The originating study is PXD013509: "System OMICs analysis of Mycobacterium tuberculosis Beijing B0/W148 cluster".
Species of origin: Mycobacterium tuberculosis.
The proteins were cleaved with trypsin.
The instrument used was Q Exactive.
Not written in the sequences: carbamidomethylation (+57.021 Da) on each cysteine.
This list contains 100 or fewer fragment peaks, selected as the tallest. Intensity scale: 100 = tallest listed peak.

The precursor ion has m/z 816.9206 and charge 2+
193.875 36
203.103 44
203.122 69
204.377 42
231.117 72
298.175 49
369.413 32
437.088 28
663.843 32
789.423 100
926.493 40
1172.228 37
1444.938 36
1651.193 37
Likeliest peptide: TTIYDLHGASQGITR [60%]
Observed mass: 1631.827 Da
Fragment assignments: 789.423 y_8; 926.493 y_9; 203.103 b_2; 298.175 b_3-H2O